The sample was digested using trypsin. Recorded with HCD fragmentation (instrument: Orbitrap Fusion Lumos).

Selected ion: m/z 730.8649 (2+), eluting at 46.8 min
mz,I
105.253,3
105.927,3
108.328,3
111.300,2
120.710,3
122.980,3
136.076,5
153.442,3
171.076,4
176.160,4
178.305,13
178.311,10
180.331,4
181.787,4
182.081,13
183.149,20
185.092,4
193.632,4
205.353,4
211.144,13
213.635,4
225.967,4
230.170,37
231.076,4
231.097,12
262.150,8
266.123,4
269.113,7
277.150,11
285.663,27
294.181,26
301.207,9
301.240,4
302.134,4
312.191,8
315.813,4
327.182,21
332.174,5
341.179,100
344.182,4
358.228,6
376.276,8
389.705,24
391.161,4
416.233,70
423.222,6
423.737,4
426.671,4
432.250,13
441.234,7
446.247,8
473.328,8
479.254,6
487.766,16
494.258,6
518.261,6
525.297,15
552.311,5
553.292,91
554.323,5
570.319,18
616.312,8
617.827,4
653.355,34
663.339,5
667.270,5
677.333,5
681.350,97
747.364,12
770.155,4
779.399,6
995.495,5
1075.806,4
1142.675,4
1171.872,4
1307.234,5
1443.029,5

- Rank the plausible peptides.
  (tmt)-ADHQPLTEASY
Estimated confidence: very high, 99%
Other possibilities: none in contention

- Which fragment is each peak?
  y1 = 182.081; y2 = 269.113; b1 = 301.207; b2 = 416.233; b3 = 553.292; b4 = 681.350; b5^2+ = 389.705; b6^2+ = 446.247; b4-H2O = 663.339; b7-H2O^2+ = 487.766; a3 = 525.297; a4 = 653.355; int. PLT-H2O = 294.181; int. TEA = 302.134; int. PLT = 312.191; int. LTE = 344.182; int. PLTE = 441.234; imm(Y) = 136.076; tag ion = 230.170

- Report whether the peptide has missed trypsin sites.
  No site was missed.

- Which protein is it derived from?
  Small ribosomal subunit protein uS2 (Rpsa, P14206), residues 129 to 139.

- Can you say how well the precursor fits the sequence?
  Referenced to the computed m/z of 730.8646, the error is +0.4 ppm.